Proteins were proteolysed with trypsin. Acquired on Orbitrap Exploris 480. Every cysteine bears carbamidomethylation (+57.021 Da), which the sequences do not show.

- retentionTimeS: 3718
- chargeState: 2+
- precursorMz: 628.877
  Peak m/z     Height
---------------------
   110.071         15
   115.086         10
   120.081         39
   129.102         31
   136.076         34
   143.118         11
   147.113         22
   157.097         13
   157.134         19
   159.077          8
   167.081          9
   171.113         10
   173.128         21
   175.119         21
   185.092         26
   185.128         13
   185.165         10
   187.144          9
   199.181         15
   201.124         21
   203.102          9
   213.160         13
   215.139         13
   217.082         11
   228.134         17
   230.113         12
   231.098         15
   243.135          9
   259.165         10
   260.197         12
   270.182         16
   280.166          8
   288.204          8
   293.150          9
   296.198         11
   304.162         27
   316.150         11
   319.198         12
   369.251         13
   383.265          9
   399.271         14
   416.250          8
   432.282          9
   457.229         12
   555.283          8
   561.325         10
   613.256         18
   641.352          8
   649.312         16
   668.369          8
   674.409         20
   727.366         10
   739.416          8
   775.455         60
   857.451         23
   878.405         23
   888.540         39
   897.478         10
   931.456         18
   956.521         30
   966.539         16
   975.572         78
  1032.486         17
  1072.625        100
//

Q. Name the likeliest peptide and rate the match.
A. IAPSITLEITAK [0.99]

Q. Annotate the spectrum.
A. 147.113 (y1) | 319.198 (y3) | 432.282 (y4) | 561.325 (y5) | 674.409 (y6) | 775.455 (y7) | 888.540 (y8) | 975.572 (y9) | 1072.625 (y10) | 185.128 (b2) | 129.102 (y1-18) | 201.124 (y2-17) | 157.134 (a2) | 641.352 (internal PSITLE)

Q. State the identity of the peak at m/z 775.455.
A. At m/z 775.455: y7, corresponding to the last 7 residues (TLEITAK), charge 1+.

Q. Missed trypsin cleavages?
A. Zero.

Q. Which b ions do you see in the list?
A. b2.